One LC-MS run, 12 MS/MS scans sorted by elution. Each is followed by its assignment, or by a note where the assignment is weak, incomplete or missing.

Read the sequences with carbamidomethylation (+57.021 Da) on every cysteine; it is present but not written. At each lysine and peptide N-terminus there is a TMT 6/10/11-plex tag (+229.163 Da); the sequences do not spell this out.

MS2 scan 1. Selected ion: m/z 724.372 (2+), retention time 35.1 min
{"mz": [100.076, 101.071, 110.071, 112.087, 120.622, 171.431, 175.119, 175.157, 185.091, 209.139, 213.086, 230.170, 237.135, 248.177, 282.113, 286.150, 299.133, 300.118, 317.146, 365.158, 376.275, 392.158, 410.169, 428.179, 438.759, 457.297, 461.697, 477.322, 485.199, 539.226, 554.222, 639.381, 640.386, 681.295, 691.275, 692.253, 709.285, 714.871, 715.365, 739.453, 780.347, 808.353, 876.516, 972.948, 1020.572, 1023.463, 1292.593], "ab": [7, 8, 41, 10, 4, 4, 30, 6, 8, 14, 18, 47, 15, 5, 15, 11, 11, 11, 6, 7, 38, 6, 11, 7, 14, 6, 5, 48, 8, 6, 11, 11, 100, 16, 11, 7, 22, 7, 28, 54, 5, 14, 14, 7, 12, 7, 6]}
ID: no peptide assigned

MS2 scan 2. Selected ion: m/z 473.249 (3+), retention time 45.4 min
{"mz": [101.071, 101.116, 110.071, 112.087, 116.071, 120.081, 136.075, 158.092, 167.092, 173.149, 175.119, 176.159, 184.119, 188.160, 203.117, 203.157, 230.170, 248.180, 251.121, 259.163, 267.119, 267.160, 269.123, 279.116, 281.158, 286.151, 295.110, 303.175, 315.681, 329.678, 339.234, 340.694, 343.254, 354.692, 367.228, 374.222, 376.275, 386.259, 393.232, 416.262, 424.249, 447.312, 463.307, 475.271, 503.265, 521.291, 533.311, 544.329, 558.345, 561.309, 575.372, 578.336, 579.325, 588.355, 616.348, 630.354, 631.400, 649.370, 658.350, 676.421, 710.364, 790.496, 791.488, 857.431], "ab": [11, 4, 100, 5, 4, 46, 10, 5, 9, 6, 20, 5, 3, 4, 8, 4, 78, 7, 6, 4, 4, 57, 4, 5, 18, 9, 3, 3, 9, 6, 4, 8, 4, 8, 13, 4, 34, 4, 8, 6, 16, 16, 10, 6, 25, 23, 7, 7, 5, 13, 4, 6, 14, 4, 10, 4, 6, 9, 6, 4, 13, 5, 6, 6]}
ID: unknown

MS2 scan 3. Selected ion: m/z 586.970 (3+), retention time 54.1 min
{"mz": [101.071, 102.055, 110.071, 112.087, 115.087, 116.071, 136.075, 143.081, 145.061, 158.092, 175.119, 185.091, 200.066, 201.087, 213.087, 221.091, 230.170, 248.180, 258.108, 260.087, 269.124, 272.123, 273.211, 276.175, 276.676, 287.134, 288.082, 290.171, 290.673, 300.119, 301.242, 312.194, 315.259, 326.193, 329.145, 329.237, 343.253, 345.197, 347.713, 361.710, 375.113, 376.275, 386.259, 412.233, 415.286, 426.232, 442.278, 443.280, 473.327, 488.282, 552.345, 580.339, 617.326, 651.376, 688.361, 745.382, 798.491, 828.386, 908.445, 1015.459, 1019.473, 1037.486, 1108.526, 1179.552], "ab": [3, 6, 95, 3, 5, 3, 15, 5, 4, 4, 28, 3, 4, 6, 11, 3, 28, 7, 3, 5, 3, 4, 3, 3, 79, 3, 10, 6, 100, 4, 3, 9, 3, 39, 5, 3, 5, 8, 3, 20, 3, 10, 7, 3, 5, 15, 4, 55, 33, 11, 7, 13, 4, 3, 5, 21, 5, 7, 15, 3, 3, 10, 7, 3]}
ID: VGGHAAEYGAEALER (confident)
Monoisotopic mass: 1757.8900 Da
Order not shown by the fragments: A12-E14
Peak annotations: immonium E = 102.06, immonium H = 110.07, immonium R-17 = 112.09, int AA-28 = 115.09, immonium Y = 136.08, int AA = 143.08, y1-17 = 158.09, y1 = 175.12, int AE = 201.09, int YG = 221.09, intact tag = 230.17, int GAE = 258.11, int AAE = 272.12, y2-17 = 287.13, b4^2 = 290.67, a1 = 301.24, b5^2 = 326.19, int GAEA = 329.15, b1 = 329.24, b6^2 = 361.71, b2 = 386.26, a3 = 415.29, b7^2 = 426.23, b3 = 443.28, y4 = 488.28, a4 = 552.35, b4 = 580.34, y5 = 617.33, b5 = 651.38, y6 = 688.36, y7 = 745.38, y8 = 908.45, y9-18 = 1019.47, y9 = 1037.49, y10 = 1108.53, y11 = 1179.55

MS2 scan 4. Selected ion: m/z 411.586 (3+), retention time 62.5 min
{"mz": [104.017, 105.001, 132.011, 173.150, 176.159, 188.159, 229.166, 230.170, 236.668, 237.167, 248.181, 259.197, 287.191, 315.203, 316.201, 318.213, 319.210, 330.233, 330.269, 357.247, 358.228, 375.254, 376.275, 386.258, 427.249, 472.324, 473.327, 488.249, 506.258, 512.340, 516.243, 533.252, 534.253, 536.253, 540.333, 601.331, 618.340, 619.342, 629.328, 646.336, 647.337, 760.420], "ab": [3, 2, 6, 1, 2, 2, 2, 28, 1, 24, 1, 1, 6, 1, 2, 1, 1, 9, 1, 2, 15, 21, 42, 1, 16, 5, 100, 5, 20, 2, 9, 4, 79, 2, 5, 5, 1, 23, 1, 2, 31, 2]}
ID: GCLSLPK (doubtful) or GCSLLPK (doubtful)
Peak annotations (first sequence): intact tag = 230.17, y2^2 = 237.17, a1 = 259.20, b1 = 287.19, y1 = 376.28, y2 = 473.33, a4 = 619.34, b4-18 = 629.33, b4 = 647.34, b5 = 760.42

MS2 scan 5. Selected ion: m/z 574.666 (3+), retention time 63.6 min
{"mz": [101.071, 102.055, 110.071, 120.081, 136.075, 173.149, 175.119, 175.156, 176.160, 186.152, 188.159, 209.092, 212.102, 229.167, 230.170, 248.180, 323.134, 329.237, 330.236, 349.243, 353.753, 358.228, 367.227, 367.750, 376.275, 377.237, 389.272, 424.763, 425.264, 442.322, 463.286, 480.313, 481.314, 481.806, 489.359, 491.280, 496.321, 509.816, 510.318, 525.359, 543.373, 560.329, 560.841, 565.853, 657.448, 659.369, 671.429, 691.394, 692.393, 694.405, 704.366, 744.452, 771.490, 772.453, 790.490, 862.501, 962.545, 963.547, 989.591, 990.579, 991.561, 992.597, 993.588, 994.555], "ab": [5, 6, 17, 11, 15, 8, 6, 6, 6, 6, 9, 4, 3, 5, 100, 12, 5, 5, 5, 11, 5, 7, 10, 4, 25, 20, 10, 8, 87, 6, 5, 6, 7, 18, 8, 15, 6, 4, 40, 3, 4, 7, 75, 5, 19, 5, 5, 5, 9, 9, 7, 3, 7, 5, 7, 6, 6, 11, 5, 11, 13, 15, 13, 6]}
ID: no peptide assigned

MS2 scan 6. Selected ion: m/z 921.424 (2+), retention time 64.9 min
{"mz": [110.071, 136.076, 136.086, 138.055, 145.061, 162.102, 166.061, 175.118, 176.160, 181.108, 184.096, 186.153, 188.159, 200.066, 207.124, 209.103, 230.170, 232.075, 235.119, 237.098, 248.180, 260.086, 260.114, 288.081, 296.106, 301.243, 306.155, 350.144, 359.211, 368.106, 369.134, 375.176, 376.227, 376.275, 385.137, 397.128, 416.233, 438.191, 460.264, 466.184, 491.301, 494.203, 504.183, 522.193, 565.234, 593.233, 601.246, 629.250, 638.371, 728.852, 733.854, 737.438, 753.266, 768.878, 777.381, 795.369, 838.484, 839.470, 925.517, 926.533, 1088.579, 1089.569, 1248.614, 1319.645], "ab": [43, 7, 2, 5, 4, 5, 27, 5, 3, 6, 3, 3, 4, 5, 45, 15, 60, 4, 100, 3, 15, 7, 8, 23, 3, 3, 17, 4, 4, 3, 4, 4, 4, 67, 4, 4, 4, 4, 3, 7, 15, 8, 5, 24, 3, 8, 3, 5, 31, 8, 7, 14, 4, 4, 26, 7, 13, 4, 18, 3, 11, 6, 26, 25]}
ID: unknown

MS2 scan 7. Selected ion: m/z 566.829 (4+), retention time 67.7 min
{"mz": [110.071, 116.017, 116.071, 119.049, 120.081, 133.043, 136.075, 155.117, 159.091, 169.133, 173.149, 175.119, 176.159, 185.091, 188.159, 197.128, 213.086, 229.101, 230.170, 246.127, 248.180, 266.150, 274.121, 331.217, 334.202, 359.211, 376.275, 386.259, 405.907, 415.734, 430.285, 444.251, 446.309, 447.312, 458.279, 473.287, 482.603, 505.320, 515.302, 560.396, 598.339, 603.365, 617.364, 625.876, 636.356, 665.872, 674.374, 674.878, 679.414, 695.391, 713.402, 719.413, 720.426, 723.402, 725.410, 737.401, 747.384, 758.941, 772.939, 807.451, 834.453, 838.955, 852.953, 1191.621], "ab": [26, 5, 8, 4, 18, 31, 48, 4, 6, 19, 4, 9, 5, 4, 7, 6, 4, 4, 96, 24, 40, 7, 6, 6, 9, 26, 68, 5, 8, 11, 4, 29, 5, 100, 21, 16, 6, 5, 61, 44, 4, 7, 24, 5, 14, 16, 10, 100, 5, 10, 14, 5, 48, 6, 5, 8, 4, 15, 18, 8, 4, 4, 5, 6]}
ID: EVGPTYKDPVCLAK (confident)
Monoisotopic mass: 2263.2855 Da
Order not shown by the fragments: P4-T5, Y6-K7
Peak annotations: immonium C(cam) = 133.04, immonium Y = 136.08, int PV-28 = 169.13, int DP-28 = 185.09, int PV = 197.13, int DP = 213.09, intact tag = 230.17, int CL-28 = 246.13, int CL = 274.12, a1 = 331.22, b1 = 359.21, y1 = 376.28, a2 = 430.29, y2 = 447.31, b2 = 458.28, int KD = 473.29, b3 = 515.30, y3 = 560.40, b7^2 = 617.36, int YKD = 636.36, b8-18^2 = 665.87, b8^2 = 674.88, b5-18 = 695.39, b5 = 713.40, y4 = 720.43, b9^2 = 723.40, int TYKD = 737.40, b10^2 = 772.94, int PTYKD = 834.45, b11^2 = 852.95

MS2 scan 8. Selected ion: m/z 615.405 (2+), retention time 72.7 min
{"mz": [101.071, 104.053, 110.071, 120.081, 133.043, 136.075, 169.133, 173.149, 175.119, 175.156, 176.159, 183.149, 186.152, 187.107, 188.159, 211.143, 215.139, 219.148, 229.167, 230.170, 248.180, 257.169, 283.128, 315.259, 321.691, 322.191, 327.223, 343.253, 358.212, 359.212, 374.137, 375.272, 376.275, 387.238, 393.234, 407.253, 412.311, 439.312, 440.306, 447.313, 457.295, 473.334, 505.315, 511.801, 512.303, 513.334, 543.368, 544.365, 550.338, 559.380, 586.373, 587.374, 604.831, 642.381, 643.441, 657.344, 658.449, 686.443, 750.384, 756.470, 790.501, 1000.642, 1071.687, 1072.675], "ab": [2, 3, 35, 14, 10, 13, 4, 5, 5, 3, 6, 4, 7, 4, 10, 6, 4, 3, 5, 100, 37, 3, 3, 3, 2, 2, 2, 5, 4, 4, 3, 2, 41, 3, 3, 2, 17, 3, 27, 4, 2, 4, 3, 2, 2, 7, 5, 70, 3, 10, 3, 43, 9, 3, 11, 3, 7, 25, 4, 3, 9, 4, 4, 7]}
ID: PIFVPAK (leaning)
Peak annotations: immonium F = 120.08, intact tag = 230.17, b1 = 327.22, y1 = 376.28, y5-17^2 = 387.24, a2 = 412.31, b2 = 440.31, y2 = 447.31, y3 = 544.37, a3 = 559.38, b3 = 587.37, a4 = 658.45, b4 = 686.44, y5 = 790.50

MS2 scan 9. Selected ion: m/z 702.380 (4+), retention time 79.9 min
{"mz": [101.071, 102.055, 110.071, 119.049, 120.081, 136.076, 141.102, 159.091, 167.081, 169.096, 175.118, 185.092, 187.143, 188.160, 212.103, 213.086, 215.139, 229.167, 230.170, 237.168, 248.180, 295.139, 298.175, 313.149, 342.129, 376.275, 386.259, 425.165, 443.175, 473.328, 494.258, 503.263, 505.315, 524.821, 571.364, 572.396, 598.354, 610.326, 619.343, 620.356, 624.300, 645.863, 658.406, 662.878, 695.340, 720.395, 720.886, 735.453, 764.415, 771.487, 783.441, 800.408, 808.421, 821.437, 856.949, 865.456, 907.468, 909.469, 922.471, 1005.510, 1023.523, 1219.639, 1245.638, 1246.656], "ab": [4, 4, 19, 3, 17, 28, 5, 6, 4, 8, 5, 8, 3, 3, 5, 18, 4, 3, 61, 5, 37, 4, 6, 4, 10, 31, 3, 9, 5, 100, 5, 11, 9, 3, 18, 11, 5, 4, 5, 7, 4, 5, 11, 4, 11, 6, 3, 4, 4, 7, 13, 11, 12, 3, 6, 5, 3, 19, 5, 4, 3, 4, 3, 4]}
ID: no confident match

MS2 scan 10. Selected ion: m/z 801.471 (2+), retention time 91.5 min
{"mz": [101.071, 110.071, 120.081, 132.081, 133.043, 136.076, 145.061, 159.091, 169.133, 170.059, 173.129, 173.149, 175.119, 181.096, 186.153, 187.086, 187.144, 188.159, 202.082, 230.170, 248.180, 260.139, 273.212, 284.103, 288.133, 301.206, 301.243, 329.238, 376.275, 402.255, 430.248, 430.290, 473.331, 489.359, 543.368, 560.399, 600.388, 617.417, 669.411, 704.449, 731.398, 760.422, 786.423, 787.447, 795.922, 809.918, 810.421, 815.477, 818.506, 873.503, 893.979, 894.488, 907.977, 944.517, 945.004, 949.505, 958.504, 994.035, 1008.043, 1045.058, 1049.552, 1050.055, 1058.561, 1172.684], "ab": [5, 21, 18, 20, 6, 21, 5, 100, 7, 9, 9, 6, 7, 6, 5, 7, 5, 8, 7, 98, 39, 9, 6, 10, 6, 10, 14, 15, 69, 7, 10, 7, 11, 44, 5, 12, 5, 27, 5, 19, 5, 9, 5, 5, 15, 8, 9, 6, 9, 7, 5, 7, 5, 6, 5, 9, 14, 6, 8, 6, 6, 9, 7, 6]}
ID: AEPFIYYLK (tentative)
Peak annotations: immonium F = 120.08, immonium Y = 136.08, intact tag = 230.17, a1 = 273.21, b1 = 301.21, y1 = 376.28, a2 = 402.26, b2 = 430.25, y2 = 489.36, b5 = 787.45, y4 = 815.48, y7 = 1172.68

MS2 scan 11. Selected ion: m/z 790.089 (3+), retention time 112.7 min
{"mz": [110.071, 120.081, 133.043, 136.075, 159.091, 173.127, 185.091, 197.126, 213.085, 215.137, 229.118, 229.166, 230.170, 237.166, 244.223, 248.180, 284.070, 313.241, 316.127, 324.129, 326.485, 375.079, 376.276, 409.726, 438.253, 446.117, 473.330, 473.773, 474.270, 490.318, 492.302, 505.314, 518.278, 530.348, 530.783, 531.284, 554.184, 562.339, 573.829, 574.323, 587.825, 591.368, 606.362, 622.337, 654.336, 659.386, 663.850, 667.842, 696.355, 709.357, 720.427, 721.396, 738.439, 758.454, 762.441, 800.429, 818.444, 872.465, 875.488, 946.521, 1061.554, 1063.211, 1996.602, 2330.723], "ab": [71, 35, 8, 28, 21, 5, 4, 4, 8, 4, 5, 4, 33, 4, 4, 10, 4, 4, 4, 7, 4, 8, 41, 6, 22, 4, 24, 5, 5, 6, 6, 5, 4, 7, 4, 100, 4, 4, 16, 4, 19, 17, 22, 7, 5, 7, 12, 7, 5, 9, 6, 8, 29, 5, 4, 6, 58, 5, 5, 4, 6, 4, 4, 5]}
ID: no peptide assigned
Several fragments fit a peptide of similar m/z: LFTFHADICTLPDTEK [z=3] - y1 = 376.28, y2 = 505.31, b3 = 591.37, y3 = 606.36, y4 = 721.40, b4 = 738.44, y5 = 818.44

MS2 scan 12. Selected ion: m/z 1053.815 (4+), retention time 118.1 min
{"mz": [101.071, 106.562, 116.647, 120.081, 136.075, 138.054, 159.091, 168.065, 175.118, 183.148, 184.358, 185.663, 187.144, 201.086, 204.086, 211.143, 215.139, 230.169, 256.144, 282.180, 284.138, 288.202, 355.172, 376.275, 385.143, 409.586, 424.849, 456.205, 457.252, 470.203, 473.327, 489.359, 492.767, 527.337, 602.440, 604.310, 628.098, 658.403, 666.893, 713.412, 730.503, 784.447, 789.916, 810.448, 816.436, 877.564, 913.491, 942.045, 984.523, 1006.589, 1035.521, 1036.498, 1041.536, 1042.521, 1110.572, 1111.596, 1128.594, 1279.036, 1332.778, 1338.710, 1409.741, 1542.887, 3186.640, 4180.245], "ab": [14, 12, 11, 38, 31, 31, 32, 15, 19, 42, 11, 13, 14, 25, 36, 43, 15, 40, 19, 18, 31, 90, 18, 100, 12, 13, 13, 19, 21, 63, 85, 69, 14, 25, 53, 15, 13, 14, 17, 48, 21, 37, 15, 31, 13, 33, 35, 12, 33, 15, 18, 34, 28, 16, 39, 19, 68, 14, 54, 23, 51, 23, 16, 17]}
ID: none found

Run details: Organism(s): Bos taurus. The study asks how the plasma proteome of dairy cows changes during the transition from late pregnancy to early lactation, and whether it differs between over-conditioned (high body condition score) and normal cows. Plasma from 5 cows per group at days -49, +7 and +21 relative to calving was measured by TMT 10plex quantitative proteomics, with a pooled internal standard in each plex. The sample: strain: Holstein; material: blood plasma. The protease used was trypsin. Data acquired on Q Exactive Plus.